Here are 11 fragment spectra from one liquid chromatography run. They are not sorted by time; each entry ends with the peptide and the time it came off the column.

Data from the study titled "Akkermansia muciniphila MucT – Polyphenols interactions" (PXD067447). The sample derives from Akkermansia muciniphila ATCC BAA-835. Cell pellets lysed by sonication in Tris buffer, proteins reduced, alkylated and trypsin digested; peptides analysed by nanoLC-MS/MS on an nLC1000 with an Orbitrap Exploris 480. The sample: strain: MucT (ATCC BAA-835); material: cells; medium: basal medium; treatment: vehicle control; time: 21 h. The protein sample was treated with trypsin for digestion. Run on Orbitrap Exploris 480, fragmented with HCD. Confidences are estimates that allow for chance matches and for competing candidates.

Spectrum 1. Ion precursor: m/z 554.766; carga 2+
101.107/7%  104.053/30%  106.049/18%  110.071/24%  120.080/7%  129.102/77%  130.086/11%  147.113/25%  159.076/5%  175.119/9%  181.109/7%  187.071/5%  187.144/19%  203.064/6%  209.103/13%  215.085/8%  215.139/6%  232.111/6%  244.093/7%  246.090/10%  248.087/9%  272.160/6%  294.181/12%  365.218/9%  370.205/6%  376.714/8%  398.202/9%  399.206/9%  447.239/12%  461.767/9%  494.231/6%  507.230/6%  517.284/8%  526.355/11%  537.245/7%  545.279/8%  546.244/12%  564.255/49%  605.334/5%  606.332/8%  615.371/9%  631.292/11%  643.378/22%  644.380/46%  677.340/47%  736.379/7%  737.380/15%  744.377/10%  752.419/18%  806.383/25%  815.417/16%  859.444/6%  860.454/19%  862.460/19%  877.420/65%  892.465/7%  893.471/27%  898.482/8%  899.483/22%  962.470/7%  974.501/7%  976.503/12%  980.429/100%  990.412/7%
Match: KCAELGMNSR
ID confidence: 0.99
Assignments: 980.429 is y9; 877.420 is y8; 564.255 is y5; 677.340 is y6; 104.053 is imm M; 806.383 is y7; 175.119 is y1; 545.279 is b5; 215.085 is b2-NH3; 517.284 is a5; 101.107 is a1; 232.111 is b2; 507.230 is y4
RT (min): 10.5

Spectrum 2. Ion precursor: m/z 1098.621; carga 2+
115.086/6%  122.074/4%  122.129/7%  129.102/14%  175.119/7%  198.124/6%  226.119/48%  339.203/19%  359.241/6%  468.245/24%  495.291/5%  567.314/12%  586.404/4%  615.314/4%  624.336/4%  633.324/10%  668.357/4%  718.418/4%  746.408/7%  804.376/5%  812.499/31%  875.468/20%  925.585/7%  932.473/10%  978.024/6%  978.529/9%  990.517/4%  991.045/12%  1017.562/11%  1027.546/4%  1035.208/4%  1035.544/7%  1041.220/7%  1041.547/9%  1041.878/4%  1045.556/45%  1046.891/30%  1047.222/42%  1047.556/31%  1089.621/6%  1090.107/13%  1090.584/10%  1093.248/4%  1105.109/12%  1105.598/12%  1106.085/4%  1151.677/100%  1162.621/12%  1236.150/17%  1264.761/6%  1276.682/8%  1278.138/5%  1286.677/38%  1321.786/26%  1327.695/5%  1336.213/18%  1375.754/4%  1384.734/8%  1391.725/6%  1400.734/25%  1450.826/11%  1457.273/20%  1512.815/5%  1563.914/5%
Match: KIFEDLEGLPEIPEKVALR
ID confidence: 0.99
Assignments: 1151.677 is y10; 1045.556 is b9; 812.499 is y7; 1321.786 is y12; 1090.107 is parent-NH3²⁺; 1450.826 is y13; 1017.562 is a9; 633.324 is b5; 932.473 is b8; 978.529 is y17²⁺ iso1; 1384.734 is b12; 746.408 is b6; 925.585 is y8; 175.119 is y1; 1264.761 is y11; 978.024 is y17²⁺; 359.241 is y3; 1089.621 is parent-H2O²⁺; 1563.914 is y14; 1027.546 is b9-H2O; 586.404 is y5; 718.418 is a6; 615.314 is b5-H2O
Probable co-eluting peptide: GVPQIEVTFDIDANGILHVSAKDKGTGKEQK (3+), giving 495.291 is b5; 624.336 is b6; 990.517 is y9; 1276.682 is y12; 1375.754 is y13; 1512.815 is y14
RT (min): 34.8

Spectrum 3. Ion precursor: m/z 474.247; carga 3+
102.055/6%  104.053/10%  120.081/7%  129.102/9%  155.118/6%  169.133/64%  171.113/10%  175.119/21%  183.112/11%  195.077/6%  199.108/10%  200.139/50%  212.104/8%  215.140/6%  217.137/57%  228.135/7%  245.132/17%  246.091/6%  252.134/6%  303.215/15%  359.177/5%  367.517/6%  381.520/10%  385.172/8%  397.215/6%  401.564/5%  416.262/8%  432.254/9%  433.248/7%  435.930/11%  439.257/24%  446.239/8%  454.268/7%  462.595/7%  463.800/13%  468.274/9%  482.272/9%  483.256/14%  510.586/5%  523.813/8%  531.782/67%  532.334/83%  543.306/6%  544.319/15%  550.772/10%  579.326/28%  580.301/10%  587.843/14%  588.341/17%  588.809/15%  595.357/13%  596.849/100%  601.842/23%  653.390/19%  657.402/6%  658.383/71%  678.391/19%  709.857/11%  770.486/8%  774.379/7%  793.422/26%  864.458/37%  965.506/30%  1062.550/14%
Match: LMNPTADVFEKR
ID confidence: 0.99
Assignments: 531.782 is y9²⁺; 217.137 is a2; 864.458 is y7; 965.506 is y8; 579.326 is y4; 793.422 is y6; 175.119 is y1; 678.391 is y5; 245.132 is b2; 588.809 is y10²⁺; 303.215 is y2; 1062.550 is y9; 483.256 is y8²⁺; 104.053 is imm M; 432.254 is y3; 385.172 is int(PTAD); 120.081 is imm F; 397.215 is y6²⁺; 102.055 is imm E; 359.177 is b3
Probable co-eluting peptide: NLEHRLLQQLR (3+), giving 228.135 is b2; 416.262 is y3; 544.319 is y4; 657.402 is y5; 770.486 is y6
RT (min): 24.8

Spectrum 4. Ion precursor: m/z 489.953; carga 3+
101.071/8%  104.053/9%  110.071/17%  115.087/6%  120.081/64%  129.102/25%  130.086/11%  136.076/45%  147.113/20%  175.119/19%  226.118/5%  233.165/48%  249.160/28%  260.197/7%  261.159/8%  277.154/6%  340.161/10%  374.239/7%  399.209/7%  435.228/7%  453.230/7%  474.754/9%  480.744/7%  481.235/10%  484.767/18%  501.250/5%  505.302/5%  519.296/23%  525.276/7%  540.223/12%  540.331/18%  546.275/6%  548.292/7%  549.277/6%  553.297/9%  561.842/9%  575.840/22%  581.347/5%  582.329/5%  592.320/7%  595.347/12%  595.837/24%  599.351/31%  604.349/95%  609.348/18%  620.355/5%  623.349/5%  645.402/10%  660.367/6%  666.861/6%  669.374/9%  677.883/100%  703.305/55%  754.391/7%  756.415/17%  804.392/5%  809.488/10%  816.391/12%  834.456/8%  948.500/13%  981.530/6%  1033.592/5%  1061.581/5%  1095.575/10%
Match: LFQNRPLPQNIK
ID confidence: 0.99
Assignments: 677.883 is y11²⁺; 604.349 is y10²⁺; 120.081 is imm F; 233.165 is a2; 599.351 is y5; 129.102 is y1-H2O; 147.113 is y1; 756.415 is b6; 130.086 is y1-NH3; 340.161 is int(PQN); 809.488 is y7; 669.374 is y11-NH3²⁺; 101.071 is imm Q; 261.159 is b2; 260.197 is y2; 374.239 is y3; 399.209 is int(QNR); 546.275 is int(FQNR); 582.329 is y5-NH3; 226.118 is int(PQ)
RT (min): 19.6

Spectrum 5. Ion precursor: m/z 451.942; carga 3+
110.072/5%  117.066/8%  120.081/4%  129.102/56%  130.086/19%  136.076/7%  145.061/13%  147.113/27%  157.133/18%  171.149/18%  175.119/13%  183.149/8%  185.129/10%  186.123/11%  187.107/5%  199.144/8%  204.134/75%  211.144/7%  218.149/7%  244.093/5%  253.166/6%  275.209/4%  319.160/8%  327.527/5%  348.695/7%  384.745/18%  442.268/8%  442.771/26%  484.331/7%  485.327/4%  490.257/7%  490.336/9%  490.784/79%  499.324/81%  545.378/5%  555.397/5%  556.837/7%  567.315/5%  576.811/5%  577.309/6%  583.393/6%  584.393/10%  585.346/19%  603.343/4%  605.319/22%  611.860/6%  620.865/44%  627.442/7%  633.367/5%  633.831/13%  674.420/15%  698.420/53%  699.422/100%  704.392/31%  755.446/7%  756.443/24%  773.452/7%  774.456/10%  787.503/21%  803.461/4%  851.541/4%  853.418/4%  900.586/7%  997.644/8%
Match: IAGDPLLEKAKAK
ID confidence: 0.99
Assignments: 499.324 is y9²⁺; 129.102 is y1-H2O; 620.865 is y12²⁺; 147.113 is y1; 787.503 is y7; 585.346 is y11²⁺; 130.086 is y1-NH3; 157.133 is a2; 674.420 is y6; 185.129 is b2; 442.268 is int(LEKA); 997.644 is y9; 218.149 is y2; 900.586 is y8; 556.837 is y10²⁺; 611.860 is y12-H2O²⁺; 244.093 is int(AGD); 567.315 is b6; 545.378 is y5
Probable co-eluting peptide: LRITVDGK (2+), giving 204.134 is y2; 319.160 is y3; 583.393 is b5; 698.420 is b6; 755.446 is b7
RT (min): 14.4

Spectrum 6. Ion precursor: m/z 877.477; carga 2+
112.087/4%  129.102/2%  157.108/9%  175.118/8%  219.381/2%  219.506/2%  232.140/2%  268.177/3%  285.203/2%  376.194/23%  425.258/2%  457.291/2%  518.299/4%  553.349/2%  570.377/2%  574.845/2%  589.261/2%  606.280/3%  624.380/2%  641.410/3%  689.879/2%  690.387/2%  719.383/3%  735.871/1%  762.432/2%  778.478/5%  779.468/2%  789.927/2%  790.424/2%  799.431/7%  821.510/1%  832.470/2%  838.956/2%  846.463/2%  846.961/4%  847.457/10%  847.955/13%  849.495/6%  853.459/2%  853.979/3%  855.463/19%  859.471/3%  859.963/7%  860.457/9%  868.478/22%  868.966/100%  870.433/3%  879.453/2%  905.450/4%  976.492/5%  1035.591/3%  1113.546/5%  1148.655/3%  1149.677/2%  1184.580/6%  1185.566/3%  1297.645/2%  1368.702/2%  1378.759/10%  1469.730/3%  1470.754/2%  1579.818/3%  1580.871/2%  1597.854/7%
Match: RKTAIAHAWLTEGSGR
ID confidence: 0.99
Assignments: 868.966 is parent-NH3²⁺; 376.194 is y4; 868.478 is parent-H2O²⁺; 1378.759 is b12; 157.108 is y1-H2O; 175.118 is y1; 799.431 is y15²⁺; 1597.854 is y15; 1184.580 is y11; 849.495 is b8; 1113.546 is y10; 976.492 is y9; 778.478 is b7; 518.299 is b9²⁺; 112.087 is imm R-NH3; 905.450 is y8; 1469.730 is y14; 641.410 is b6; 1148.655 is b10; 1035.591 is b9; 268.177 is b2-NH3; 1579.818 is b15; 606.280 is y6; 1297.645 is y12; 553.349 is b5-NH3; 574.845 is b10²⁺; 570.377 is b5; 690.387 is b12²⁺ iso1; 624.380 is b6-NH3; 790.424 is b15²⁺; 425.258 is b8²⁺; 1368.702 is y13; 832.470 is b8-NH3; 589.261 is y6-NH3; 285.203 is b2; 457.291 is b4; 689.879 is b12²⁺; 232.140 is y2; 821.510 is a8
RT (min): 14.4

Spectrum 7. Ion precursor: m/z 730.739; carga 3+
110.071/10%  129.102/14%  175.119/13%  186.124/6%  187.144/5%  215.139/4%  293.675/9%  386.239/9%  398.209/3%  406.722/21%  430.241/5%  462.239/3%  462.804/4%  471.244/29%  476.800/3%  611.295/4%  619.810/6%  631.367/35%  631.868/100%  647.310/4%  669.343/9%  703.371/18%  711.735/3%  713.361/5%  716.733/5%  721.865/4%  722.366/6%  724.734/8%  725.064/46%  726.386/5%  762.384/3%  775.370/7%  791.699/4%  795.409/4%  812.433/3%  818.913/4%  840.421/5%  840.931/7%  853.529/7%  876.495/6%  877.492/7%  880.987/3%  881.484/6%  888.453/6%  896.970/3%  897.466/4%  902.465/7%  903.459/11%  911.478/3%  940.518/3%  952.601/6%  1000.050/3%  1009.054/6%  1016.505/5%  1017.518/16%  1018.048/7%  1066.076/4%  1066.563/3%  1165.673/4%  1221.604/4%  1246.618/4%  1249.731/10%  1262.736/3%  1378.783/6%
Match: RVLGKIGEVPAEEPERPASR
ID confidence: 0.99
Assignments: 725.064 is parent-NH3³⁺; 471.244 is y8²⁺; 406.722 is y7²⁺; 175.119 is y1; 1249.731 is b12; 293.675 is y5²⁺; 669.343 is y12²⁺; 724.734 is parent-H2O³⁺; 853.529 is b8; 902.465 is y17-H2O²⁺; 619.810 is y11²⁺; 952.601 is b9; 1378.783 is b13; 881.484 is b16²⁺ iso1; 430.241 is y4; 818.913 is y15²⁺; 795.409 is y7-NH3; 611.295 is y11-NH3²⁺; 880.987 is b16²⁺; 762.384 is y14²⁺; 911.478 is y17²⁺; 398.209 is y7-NH3²⁺; 812.433 is y7; 462.239 is y8-H2O²⁺; 476.800 is b9²⁺
RT (min): 15.4

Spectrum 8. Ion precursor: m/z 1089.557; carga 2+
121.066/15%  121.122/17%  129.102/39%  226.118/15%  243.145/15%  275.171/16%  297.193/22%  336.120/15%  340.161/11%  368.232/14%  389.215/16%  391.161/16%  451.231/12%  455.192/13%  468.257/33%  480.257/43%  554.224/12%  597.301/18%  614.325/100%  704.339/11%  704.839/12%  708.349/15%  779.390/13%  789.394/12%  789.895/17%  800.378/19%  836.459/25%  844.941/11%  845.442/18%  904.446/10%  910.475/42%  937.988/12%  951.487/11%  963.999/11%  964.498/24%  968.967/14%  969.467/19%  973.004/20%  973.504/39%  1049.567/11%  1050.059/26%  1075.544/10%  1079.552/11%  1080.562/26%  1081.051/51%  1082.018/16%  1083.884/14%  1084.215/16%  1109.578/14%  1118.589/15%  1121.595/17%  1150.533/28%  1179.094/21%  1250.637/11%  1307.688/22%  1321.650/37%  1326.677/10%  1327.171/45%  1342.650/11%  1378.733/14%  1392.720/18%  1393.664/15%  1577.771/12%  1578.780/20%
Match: IKEENADKEGIDKLDTGFR
ID confidence: 0.98
Assignments: 1081.051 is parent-NH3²⁺; 480.257 is y4; 836.459 is y7; 969.467 is y17²⁺ iso1; 800.378 is b7; 1121.595 is y10; 968.967 is y17²⁺; 1378.733 is y12; 1250.637 is y11; 951.487 is y8; 1342.650 is b12; 904.446 is y16²⁺
Probable co-eluting peptide: YDGFAVSYKHPAAVAPAKAPDQAPAQPQNKQ (3+), giving 275.171 is y2; 336.120 is b3; 389.215 is y3; 554.224 is b5; 614.325 is y5; 910.475 is y8; 1321.650 is y12; 1577.771 is b15
RT (min): 19.4

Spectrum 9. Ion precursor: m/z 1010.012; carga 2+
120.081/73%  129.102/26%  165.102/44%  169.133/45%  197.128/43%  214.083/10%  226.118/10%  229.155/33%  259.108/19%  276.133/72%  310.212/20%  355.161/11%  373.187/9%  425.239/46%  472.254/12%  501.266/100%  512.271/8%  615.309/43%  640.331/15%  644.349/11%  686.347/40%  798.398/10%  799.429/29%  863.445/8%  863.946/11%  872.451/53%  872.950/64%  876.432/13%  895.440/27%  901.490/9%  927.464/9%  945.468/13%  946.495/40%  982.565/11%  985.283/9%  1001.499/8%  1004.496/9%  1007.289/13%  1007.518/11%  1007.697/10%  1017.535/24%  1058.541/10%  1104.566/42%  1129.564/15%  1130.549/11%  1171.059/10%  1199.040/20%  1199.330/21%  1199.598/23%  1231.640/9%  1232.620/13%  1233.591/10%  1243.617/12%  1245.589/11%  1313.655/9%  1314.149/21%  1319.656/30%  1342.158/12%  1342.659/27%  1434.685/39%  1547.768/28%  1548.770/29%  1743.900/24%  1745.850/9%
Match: FQPVLDSQSAFLANPQEK
ID confidence: 0.99
Assignments: 501.266 is y4; 120.081 is imm F; 276.133 is b2; 872.950 is y16²⁺ iso1; 872.451 is y16²⁺; 425.239 is int(PVLD); 169.133 is int(PV-CO); 615.309 is y5; 197.128 is int(PV); 1104.566 is y10; 946.495 is y8; 686.347 is y6; 1434.685 is y13; 1319.656 is y12; 1548.770 is y14 iso1; 799.429 is y7; 1547.768 is y14; 129.102 is y1-H2O; 1017.535 is y9; 310.212 is int(PVL); 259.108 is b2-NH3; 640.331 is int(PVLDSQ); 1232.620 is y11; 472.254 is b4; 355.161 is int(PQE); 863.946 is y16-H2O²⁺ iso1; 226.118 is int(QP); 373.187 is b3; 927.464 is y17-H2O²⁺; 863.445 is y16-H2O²⁺; 1001.499 is parent-NH3²⁺; 512.271 is int(PVLDS)
RT (min): 32.1

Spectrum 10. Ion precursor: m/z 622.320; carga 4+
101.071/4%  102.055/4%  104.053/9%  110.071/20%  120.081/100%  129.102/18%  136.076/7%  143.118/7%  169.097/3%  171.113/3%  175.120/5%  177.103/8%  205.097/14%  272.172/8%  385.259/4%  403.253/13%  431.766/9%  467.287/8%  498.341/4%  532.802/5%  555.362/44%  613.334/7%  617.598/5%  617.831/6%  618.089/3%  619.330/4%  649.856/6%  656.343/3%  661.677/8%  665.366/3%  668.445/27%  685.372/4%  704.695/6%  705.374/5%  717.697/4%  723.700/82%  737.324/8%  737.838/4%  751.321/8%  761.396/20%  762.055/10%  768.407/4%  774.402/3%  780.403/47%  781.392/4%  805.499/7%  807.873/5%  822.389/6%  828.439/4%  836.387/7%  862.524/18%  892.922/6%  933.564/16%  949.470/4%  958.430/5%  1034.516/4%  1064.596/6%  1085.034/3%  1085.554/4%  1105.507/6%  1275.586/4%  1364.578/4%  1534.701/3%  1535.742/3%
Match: FGIGEQEREAASFMAGHLGLIPR
ID confidence: 0.99
Assignments: 120.081 is imm F; 723.700 is y20³⁺; 780.403 is y22³⁺; 555.362 is y5; 668.445 is y6; 110.071 is imm H; 761.396 is y21³⁺; 862.524 is y8; 933.564 is y9; 205.097 is b2; 403.253 is y7²⁺; 431.766 is y8²⁺; 104.053 is imm M; 467.287 is y9²⁺; 272.172 is y2; 661.677 is y18³⁺; 177.103 is a2; 805.499 is y7; 143.118 is int(GI-CO); 704.695 is y19³⁺; 649.856 is y12²⁺; 1064.596 is y10; 175.120 is y1; 532.802 is y10²⁺; 385.259 is y3; 102.055 is imm E; 1275.586 is b12; 498.341 is y4; 101.071 is imm Q; 685.372 is y13²⁺; 171.113 is int(GI); 1085.034 is y20²⁺
RT (min): 42.9

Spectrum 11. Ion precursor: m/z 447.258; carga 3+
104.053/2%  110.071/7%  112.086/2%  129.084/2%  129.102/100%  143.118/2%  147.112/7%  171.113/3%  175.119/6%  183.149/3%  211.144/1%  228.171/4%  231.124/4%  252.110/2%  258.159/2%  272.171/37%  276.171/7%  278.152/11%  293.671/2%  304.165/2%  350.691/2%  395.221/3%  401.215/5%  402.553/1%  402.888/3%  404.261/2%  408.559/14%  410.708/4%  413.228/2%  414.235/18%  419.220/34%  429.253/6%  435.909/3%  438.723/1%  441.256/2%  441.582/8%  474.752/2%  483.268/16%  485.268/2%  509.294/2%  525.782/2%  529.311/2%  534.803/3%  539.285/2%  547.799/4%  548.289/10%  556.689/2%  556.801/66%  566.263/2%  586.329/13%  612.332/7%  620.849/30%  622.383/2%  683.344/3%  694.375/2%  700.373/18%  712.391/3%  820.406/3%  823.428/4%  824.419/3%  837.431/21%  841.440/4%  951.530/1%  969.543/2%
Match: VKFKHNGKEPR
ID confidence: 0.99
Assignments: 556.801 is y9²⁺; 272.171 is y2; 419.220 is y7²⁺; 620.849 is y10²⁺; 837.431 is y7; 700.373 is y6; 414.235 is y10³⁺; 483.268 is y8²⁺; 586.329 is y5; 548.289 is y9-NH3²⁺; 441.582 is parent-NH3³⁺; 110.071 is imm H; 276.171 is int(KF); 612.332 is y10-NH3²⁺; 175.119 is y1; 401.215 is y3; 228.171 is b2; 410.708 is y7-NH3²⁺; 547.799 is y9-H2O²⁺; 683.344 is y6-NH3; 534.803 is b9²⁺; 820.406 is y7-NH3; 350.691 is y6²⁺; 413.228 is int(FKH); 474.752 is y8-NH3²⁺; 529.311 is y4; 252.110 is int(HN); 293.671 is y5²⁺; 441.256 is parent-H2O³⁺; 622.383 is b5-H2O; 112.086 is imm R-NH3; 211.144 is b2-NH3
RT (min): 7.0